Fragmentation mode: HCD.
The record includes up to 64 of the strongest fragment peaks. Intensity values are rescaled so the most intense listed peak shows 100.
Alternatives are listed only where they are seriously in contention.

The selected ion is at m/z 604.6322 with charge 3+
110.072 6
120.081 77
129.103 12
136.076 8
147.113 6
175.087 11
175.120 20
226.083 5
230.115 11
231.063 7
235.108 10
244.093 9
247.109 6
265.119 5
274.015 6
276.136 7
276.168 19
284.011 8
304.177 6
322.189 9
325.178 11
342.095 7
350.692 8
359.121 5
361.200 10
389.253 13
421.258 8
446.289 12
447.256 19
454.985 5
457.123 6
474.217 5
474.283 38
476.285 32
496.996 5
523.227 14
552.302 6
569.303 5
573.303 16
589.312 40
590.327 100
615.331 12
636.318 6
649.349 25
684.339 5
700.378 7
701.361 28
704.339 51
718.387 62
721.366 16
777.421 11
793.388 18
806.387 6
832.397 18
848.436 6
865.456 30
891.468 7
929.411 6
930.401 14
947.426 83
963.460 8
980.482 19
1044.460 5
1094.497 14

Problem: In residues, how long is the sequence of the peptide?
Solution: 15 residues long.

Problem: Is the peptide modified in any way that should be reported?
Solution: No.

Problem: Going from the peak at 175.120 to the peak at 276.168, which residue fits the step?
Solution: The two peaks differ by 101.048; this matches threonine (T), residue mass 101.048.

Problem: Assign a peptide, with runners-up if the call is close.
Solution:
1. RFGIDDQDFQNSLTR | 99%

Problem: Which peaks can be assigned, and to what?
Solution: y1 = 175.12; y2 = 276.17; y3 = 389.25; y4 = 476.29; y5 = 590.33; y6 = 718.39; y7 = 865.46; y8 = 980.48; b2 = 304.18; b3 = 361.20; b4 = 474.28; b5 = 589.31; b6 = 704.34; b7 = 832.40; b8 = 947.43; b8++ = 474.22; b9 = 1094.50; y5-NH3 = 573.30; y6-H2O = 700.38; y6-NH3 = 701.36; y6-H2O++ = 350.69; y7-NH3 = 848.44; y8-NH3 = 963.46; b8-H2O = 929.41; b8-NH3 = 930.40; a4 = 446.29; DD internal = 231.06; DQ internal = 244.09; FQ internal = 276.14; DDQ internal = 359.12; imm. F = 120.08

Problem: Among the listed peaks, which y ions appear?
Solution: y1, y2, y3, y4, y5, y6, y7 and y8.

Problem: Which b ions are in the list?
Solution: b2, b3, b4, b5, b6, b7, b8 and b9.

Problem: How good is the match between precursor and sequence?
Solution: The theoretical value, m/z 604.6272, yields a relative error of +8.2 ppm.

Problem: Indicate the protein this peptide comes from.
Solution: Phosphatidylinositol 5-phosphate 4-kinase type-2 alpha (PIP4K2A, P48426), residues 104 to 118.